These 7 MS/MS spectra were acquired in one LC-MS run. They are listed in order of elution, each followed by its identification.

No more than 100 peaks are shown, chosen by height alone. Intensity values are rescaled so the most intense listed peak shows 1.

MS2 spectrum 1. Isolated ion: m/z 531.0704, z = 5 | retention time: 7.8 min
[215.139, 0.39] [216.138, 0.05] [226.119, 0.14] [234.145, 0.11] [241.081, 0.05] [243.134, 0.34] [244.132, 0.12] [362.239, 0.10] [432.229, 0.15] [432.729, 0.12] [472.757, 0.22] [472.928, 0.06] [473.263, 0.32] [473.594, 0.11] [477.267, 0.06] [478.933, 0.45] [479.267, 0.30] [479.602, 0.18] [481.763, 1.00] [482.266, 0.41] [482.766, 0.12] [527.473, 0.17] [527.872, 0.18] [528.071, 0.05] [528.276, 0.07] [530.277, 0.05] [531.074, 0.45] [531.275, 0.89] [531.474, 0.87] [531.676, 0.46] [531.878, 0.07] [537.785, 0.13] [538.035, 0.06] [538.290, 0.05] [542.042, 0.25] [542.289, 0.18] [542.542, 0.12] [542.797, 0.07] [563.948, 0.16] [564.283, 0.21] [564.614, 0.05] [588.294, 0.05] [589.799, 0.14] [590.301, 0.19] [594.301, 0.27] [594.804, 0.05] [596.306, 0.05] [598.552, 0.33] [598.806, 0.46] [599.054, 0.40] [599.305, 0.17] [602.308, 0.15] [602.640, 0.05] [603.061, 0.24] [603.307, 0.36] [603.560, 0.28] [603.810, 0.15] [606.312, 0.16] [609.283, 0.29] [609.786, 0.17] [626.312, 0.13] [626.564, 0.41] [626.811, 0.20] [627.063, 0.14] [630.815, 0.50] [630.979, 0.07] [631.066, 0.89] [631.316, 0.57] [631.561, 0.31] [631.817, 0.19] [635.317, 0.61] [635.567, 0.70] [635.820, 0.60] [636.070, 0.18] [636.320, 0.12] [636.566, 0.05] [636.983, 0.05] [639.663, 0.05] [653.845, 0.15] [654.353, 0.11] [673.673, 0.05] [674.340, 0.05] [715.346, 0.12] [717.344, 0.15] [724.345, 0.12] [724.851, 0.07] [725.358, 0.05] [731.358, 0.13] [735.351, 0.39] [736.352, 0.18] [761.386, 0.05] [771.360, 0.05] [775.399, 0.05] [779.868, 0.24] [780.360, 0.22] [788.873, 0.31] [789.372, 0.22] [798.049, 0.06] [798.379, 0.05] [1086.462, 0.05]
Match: IEEDKKETEDKKTDVKEEDKSK (secure, 99%)
Protein: Histone deacetylase 2 (HDAC2, Q92769) | Protein's organism: Homo sapiens
Explained peaks:
| m/z | ion |
|---|---|
| 215.14 | a_2 |
| 216.14 | y_2-18 |
| 234.15 | y_2 |
| 243.13 | b_2 |
| 362.24 | y_3 |
| 432.23 | y_7(2+) |
| 432.73 | y_7(2+) 13C |
| 472.76 | y_8-18(2+) |
| 477.27 | y_4 |
| 478.93 | y_12(3+) |
| 479.27 | y_12(3+) 13C |
| 479.60 | y_12(3+) 13C2 |
| 481.76 | y_8(2+) |
| 482.27 | y_8(2+) 13C |
| 482.77 | y_8(2+) 13C2 |
| 527.47 | prec-18(5+) |
| 531.07 | prec(5+) |
| 531.28 | prec(5+) 13C |
| 531.47 | prec(5+) 13C2 |
| 531.68 | prec(5+) 13C3 |
| 563.95 | b_14(3+) |
| 564.28 | b_14(3+) 13C |
| 564.61 | b_14(3+) 13C2 |
| 588.29 | y_5-18 |
| 589.80 | y_10(2+) |
| 590.30 | y_10(2+) 13C |
| 606.31 | y_5 |
| 609.28 | b_10(2+) |
| 609.79 | b_10(2+) 13C |
| 636.98 | y_16(3+) |
| 639.66 | b_16(3+) |
| 653.85 | y_11(2+) |
| 717.34 | y_6-18 |
| 735.35 | y_6 |
| 736.35 | y_6 13C |
| 775.40 | y_13(2+) |

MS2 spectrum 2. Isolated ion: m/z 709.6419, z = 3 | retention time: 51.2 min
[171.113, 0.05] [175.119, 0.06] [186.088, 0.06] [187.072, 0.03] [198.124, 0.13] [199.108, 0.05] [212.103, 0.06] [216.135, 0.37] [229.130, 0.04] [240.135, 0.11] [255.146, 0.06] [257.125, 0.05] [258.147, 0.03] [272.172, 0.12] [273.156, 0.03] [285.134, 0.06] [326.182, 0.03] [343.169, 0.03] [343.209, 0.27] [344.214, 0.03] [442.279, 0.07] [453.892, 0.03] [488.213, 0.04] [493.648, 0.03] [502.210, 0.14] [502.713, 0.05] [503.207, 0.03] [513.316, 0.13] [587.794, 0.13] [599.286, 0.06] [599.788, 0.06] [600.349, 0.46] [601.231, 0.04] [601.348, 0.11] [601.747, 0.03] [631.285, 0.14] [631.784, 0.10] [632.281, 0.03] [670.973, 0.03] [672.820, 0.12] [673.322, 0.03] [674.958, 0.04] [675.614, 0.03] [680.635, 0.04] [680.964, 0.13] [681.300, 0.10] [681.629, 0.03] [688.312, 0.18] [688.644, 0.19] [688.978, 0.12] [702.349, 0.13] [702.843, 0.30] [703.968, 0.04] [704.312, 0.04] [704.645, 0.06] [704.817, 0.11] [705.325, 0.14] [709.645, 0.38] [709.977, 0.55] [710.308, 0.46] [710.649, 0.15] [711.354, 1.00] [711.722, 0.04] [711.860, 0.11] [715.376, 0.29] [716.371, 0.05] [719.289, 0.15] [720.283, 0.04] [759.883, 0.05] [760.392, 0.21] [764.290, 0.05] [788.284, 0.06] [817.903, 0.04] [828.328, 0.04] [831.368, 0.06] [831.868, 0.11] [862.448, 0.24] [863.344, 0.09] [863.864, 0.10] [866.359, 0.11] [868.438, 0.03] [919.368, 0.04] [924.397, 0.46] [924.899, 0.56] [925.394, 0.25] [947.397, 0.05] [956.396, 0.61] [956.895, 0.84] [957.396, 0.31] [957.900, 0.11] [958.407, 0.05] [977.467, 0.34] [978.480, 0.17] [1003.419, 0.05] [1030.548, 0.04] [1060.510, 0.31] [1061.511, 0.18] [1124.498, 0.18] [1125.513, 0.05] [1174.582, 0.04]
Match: SKGESDDFHM[+15.9949]DFDSAVAPR (secure, 99%)
Protein: DNA topoisomerase 2-alpha (TOP2A, P11388) | Protein's organism: Homo sapiens
Explained peaks:
| m/z | ion |
|---|---|
| 171.11 | int. AV |
| 175.12 | y_1 |
| 187.07 | int. GE |
| 198.12 | b_2-18 |
| 199.11 | b_2-17 |
| 216.14 | b_2 |
| 240.14 | int. SAV-18 |
| 255.15 | b_3-18 |
| 258.15 | int. SAV |
| 272.17 | y_2 |
| 273.16 | b_3 |
| 285.13 | int. FH |
| 326.18 | y_3-17 |
| 343.21 | y_3 |
| 344.21 | y_3 13C |
| 442.28 | y_4 |
| 502.21 | b_9(2+) |
| 502.71 | b_9(2+) 13C |
| 513.32 | y_5 |
| 599.29 | y_11-64(2+) |
| 599.79 | y_11-64(2+) 13C |
| 600.35 | y_6 |
| 601.35 | y_6 13C |
| 631.29 | y_11(2+) |
| 631.78 | y_11(2+) 13C |
| 632.28 | y_11(2+) 13C2 |
| 672.82 | y_12-64(2+) |
| 673.32 | y_12-64(2+) 13C |
| 680.64 | y_18(3+) |
| 688.31 | prec-64(3+) |
| 688.64 | prec-64(3+) 13C |
| 688.98 | prec-64(3+) 13C2 |
| 703.97 | prec-17(3+) |
| 704.82 | y_12(2+) |
| 705.33 | y_12(2+) 13C |
| 709.65 | prec(3+) |
| 709.98 | prec(3+) 13C |
| 710.31 | prec(3+) 13C2 |
| 715.38 | y_7 |
| 719.29 | b_7 |
| 764.29 | b_13(2+) |
| 862.45 | y_8 |
| 866.36 | b_8 |
| 919.37 | b_17-18(2+) |
| 924.40 | y_17-64(2+) |
| 924.90 | y_17-64(2+) 13C |
| 925.39 | y_17-64(2+) 13C2 |
| 947.40 | y_17-18(2+) |
| 956.40 | y_17(2+) |
| 956.90 | y_17(2+) 13C |
| 957.40 | y_17(2+) 13C2 |
| 957.90 | y_17(2+) 13C3 |
| 977.47 | y_9 |
| 1003.42 | b_9 |
| 1060.51 | y_10-64 |
| 1061.51 | y_10-64 13C |
| 1124.50 | y_10 |

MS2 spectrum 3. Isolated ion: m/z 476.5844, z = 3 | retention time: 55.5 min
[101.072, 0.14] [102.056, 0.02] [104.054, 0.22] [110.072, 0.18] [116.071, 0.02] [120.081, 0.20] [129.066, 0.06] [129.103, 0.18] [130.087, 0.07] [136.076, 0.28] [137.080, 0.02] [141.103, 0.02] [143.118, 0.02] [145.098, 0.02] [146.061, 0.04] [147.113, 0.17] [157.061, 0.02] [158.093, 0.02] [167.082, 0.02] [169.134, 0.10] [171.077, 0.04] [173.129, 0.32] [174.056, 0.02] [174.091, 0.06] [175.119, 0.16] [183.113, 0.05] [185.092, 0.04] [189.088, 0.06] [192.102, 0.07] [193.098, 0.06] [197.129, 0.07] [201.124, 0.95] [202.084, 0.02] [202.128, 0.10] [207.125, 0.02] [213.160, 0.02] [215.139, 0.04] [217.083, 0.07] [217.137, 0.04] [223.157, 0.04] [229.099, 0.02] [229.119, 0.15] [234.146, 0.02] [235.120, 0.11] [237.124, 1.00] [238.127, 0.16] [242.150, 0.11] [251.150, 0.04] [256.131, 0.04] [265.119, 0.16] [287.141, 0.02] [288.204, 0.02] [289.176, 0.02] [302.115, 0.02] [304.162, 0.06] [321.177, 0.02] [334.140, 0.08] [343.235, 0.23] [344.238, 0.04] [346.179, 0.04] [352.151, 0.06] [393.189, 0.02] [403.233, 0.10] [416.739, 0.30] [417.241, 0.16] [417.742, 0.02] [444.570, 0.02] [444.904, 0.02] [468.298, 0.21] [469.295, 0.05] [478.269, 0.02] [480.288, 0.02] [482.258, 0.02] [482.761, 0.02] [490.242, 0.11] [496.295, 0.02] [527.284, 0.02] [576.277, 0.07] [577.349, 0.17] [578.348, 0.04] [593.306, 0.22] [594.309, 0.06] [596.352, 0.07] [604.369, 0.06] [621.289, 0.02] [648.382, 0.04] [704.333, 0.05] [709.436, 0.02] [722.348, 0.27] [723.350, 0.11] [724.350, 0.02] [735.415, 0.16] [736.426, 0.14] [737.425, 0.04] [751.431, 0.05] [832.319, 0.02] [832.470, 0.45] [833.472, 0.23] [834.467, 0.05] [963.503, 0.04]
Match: TYSLMPSAPHPVK (secure, 99%)
Protein: Methylcytosine dioxygenase TET1 (TET1, Q8NFU7) | Protein's organism: Homo sapiens
Explained peaks:
| m/z | ion |
|---|---|
| 104.05 | imm(M) |
| 110.07 | imm(H) |
| 129.10 | y_1-18 |
| 130.09 | y_1-17 |
| 136.08 | imm(Y) |
| 137.08 | imm(Y) 13C |
| 147.11 | y_1 |
| 167.08 | int. PS-18 |
| 169.13 | int. PV-28 |
| 173.13 | int. SL-28 |
| 183.11 | int. SL-18 |
| 185.09 | int. PS |
| 197.13 | int. PV |
| 201.12 | int. SL |
| 202.13 | int. SL 13C |
| 207.13 | int. PH-28 |
| 229.10 | int. MP |
| 235.12 | int. PH |
| 237.12 | a_2 |
| 238.13 | a_2 13C |
| 256.13 | int. PSA |
| 265.12 | b_2 |
| 289.18 | y_5(2+) |
| 334.14 | b_3-18 |
| 343.24 | y_3 |
| 344.24 | y_3 13C |
| 352.15 | b_3 |
| 393.19 | int. SAPH |
| 416.74 | y_8(2+) |
| 417.24 | y_8(2+) 13C |
| 417.74 | y_8(2+) 13C2 |
| 480.29 | y_4 |
| 482.26 | y_9(2+) |
| 482.76 | y_9(2+) 13C |
| 490.24 | int. PSAPH |
| 577.35 | y_5 |
| 578.35 | y_5 13C |
| 648.38 | y_6 |
| 735.42 | y_7 |
| 832.47 | y_8 |
| 833.47 | y_8 13C |
| 963.50 | y_9 |

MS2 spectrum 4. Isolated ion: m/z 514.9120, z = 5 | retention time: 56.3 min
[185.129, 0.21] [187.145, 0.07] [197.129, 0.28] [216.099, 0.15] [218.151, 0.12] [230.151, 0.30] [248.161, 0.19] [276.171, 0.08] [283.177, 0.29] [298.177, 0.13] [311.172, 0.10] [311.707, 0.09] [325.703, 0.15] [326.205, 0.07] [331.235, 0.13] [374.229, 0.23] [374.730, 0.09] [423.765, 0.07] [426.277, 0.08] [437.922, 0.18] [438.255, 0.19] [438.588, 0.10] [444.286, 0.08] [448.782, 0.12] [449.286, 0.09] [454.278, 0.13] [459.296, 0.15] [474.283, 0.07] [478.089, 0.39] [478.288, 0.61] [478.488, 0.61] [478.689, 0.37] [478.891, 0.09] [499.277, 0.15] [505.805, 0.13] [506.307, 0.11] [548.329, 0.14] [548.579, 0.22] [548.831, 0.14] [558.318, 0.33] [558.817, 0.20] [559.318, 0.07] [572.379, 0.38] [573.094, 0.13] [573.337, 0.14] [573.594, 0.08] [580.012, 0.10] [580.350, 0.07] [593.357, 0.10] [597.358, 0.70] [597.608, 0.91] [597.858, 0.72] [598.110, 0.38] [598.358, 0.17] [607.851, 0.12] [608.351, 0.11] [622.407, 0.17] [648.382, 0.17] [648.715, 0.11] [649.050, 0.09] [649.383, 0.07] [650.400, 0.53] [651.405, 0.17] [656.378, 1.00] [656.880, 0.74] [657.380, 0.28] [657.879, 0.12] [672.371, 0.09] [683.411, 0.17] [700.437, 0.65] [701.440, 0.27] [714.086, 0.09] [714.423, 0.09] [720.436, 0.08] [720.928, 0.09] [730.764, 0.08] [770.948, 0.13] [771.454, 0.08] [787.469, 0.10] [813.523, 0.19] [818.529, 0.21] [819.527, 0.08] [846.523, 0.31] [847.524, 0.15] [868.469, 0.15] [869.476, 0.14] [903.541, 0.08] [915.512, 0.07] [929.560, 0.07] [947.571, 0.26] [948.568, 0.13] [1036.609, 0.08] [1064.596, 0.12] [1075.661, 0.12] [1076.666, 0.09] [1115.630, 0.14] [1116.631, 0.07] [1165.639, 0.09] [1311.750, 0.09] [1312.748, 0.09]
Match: AIPVTRPVPVTKPVTVSRPMPVTK (secure, 99%)
Protein: Zinc finger protein 512B (ZNF512B, Q96KM6) | Protein's organism: Homo sapiens
Explained peaks:
| m/z | ion |
|---|---|
| 185.13 | b_2 |
| 230.15 | y_2-18 |
| 248.16 | y_2 |
| 298.18 | int. PVT |
| 426.28 | y_4-18 |
| 437.92 | y_12(3+) |
| 438.26 | y_12(3+) 13C |
| 438.59 | y_12(3+) 13C2 |
| 444.29 | y_4 |
| 454.28 | int. PVTR |
| 478.09 | y_22(5+) |
| 478.29 | y_22(5+) 13C |
| 478.49 | y_22(5+) 13C2 |
| 478.69 | y_22(5+) 13C3 |
| 499.28 | y_9-17(2+) |
| 558.32 | y_10(2+) |
| 558.82 | y_10(2+) 13C |
| 559.32 | y_10(2+) 13C2 |
| 607.85 | y_11(2+) |
| 608.35 | y_11(2+) 13C |
| 650.40 | int. PVTRPV |
| 651.41 | int. PVTRPV 13C |
| 656.38 | y_12(2+) |
| 656.88 | y_12(2+) 13C |
| 657.38 | y_12(2+) 13C2 |
| 657.88 | y_12(2+) 13C3 |
| 672.37 | y_6 |
| 730.76 | y_20(3+) |
| 770.95 | y_14(2+) |
| 771.45 | y_14(2+) 13C |
| 915.51 | y_8 |
| 1036.61 | y_19-17(2+) |
| 1115.63 | y_10 |
| 1116.63 | y_10 13C |
| 1311.75 | y_12 |
| 1312.75 | y_12 13C |

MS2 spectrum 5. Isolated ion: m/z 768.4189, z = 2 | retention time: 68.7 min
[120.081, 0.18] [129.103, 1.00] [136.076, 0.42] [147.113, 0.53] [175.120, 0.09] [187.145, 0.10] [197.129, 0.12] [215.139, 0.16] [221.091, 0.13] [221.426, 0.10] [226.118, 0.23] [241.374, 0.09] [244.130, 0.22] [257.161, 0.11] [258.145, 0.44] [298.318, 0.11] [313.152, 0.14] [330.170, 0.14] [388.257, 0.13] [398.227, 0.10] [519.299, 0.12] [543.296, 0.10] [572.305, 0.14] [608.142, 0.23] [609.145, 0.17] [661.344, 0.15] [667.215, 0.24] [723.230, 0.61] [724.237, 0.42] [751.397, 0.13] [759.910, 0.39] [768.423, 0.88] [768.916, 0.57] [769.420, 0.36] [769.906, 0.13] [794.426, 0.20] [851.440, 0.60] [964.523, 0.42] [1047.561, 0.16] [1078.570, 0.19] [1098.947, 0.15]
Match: LTDKNLGFQMLQK (secure, 99%)
Protein: SURP and G-patch domain-containing protein 2 (SUGP2, Q8IX01) | Protein's organism: Homo sapiens
Explained peaks:
| m/z | ion |
|---|---|
| 120.08 | imm(F) |
| 129.10 | y_1-18 |
| 147.11 | y_1 |
| 187.15 | a_2 |
| 197.13 | b_2-18 |
| 215.14 | b_2 |
| 244.13 | int. DK |
| 257.16 | y_2-18 |
| 258.15 | y_2-17 |
| 330.17 | b_3 |
| 388.26 | y_3 |
| 519.30 | y_4 |
| 572.31 | b_5 |
| 661.34 | y_11(2+) |
| 759.91 | prec-17(2+) |
| 768.42 | prec(2+) |
| 794.43 | y_6 |
| 851.44 | y_7 |
| 964.52 | y_8 |
| 1078.57 | y_9 |

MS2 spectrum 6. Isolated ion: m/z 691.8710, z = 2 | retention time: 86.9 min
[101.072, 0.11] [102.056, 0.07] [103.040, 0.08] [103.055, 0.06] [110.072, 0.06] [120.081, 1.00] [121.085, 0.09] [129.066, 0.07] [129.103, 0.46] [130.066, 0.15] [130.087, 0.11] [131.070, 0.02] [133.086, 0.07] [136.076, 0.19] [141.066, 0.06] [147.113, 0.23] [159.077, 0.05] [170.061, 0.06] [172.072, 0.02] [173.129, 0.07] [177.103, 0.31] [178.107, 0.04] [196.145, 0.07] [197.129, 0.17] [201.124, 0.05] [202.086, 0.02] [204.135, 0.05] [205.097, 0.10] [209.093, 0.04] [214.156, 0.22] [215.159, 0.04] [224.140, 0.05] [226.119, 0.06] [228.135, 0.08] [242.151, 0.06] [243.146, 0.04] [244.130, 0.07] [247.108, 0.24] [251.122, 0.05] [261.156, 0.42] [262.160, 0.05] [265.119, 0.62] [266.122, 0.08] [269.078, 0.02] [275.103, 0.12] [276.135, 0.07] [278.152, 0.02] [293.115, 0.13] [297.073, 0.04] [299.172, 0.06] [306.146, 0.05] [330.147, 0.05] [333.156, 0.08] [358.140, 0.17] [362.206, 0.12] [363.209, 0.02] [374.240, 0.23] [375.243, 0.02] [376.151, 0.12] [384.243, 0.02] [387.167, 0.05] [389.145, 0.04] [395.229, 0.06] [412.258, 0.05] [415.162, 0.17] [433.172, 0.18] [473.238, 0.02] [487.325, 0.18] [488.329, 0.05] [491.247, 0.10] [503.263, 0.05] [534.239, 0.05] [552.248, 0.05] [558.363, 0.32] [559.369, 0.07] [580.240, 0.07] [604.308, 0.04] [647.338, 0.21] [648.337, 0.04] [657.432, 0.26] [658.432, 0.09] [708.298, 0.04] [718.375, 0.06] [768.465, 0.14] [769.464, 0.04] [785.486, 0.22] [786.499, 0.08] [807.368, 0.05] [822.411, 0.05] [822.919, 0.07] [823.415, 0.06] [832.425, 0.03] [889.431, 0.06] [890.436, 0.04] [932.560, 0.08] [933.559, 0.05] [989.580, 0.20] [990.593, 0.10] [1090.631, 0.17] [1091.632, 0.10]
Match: EYTGFQVALLNK (secure, 99%)
Protein: Integrator complex subunit 6 (INTS6, Q9UL03) | Protein's organism: Homo sapiens
Explained peaks:
| m/z | ion |
|---|---|
| 101.07 | imm(Q) |
| 102.06 | a_1 |
| 120.08 | imm(F) |
| 121.09 | imm(F) 13C |
| 129.10 | y_1-18 |
| 130.09 | y_1-17 |
| 136.08 | imm(Y) |
| 141.07 | int. TG-18 |
| 147.11 | y_1 |
| 159.08 | int. TG |
| 177.10 | int. GF-28 |
| 178.11 | int. GF-28 13C |
| 205.10 | int. GF |
| 228.14 | int. QV |
| 243.15 | y_2-18 |
| 244.13 | y_2-17 |
| 261.16 | y_2 |
| 262.16 | y_2 13C |
| 265.12 | a_2 |
| 266.12 | a_2 13C |
| 275.10 | b_2-18 |
| 276.14 | int. FQ |
| 293.12 | b_2 |
| 299.17 | int. QVA |
| 306.15 | int. TGF |
| 333.16 | int. GFQ |
| 374.24 | y_3 |
| 375.24 | y_3 13C |
| 376.15 | b_3-18 |
| 412.26 | int. QVAL |
| 433.17 | b_4-18 |
| 487.33 | y_4 |
| 488.33 | y_4 13C |
| 558.36 | y_5 |
| 559.37 | y_5 13C |
| 580.24 | b_5-18 |
| 657.43 | y_6 |
| 658.43 | y_6 13C |
| 708.30 | b_6-18 |
| 768.47 | y_7-17 |
| 769.46 | y_7-17 13C |
| 785.49 | y_7 |
| 807.37 | b_7-18 |
| 932.56 | y_8 |
| 933.56 | y_8 13C |
| 989.58 | y_9 |
| 990.59 | y_9 13C |
| 1090.63 | y_10 |
| 1091.63 | y_10 13C |

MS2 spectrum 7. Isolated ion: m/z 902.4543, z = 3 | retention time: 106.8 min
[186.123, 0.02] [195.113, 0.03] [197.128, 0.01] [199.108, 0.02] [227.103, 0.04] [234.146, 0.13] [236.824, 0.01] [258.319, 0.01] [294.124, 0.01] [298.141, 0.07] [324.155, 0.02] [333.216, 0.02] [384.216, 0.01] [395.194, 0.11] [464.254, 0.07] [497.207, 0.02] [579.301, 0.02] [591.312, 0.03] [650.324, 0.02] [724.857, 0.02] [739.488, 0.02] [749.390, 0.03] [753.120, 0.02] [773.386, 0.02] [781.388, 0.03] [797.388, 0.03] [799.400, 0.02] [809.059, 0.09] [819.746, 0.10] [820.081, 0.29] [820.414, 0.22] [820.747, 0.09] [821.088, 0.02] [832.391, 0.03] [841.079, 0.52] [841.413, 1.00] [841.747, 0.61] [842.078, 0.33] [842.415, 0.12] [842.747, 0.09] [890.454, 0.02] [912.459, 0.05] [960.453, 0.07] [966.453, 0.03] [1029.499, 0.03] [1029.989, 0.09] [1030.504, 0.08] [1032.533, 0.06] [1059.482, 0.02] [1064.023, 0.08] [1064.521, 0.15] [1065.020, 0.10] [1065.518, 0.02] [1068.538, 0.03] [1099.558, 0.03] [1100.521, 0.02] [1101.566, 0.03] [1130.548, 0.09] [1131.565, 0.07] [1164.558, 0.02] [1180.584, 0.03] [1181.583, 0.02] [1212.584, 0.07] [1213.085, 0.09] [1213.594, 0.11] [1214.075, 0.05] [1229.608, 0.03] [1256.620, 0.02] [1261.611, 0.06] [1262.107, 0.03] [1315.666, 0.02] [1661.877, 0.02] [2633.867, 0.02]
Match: IAPPEAPVTGYM[+15.9949]FGKGIYFADMVSK (probable, 90%)
Protein: Poly [ADP-ribose] polymerase 1 (PARP1, P09874) | Protein's organism: Homo sapiens
Explained peaks:
| m/z | ion |
|---|---|
| 234.15 | y_2 |
| 333.22 | y_3 |
| 464.25 | y_4 |
| 650.32 | y_6 |
| 797.39 | y_7 |
| 841.08 | y_23(3+) |
| 841.41 | y_23(3+) 13C |
| 841.75 | y_23(3+) 13C2 |
| 842.08 | y_23(3+) 13C3 |
| 960.45 | y_8 |
| 1064.02 | b_20(2+) |
| 1064.52 | b_20(2+) 13C |
| 1065.02 | b_20(2+) 13C2 |
| 1065.52 | b_20(2+) 13C3 |
| 1099.56 | y_20(2+) |
| 1130.55 | y_10 |
| 1180.58 | y_22-64(2+) |
| 1212.58 | y_22(2+) |
| 1213.09 | y_22(2+) 13C |
| 1213.59 | y_22(2+) 13C2 |
| 1315.67 | y_12 |

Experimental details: The biological material was derived from Homo sapiens. The sample: treatment: SP1 motif DNA; method: label-free; reduction/alkylation: TCEP and MMTS. For digestion, trypsin was used. The experiment used HCD for fragmentation.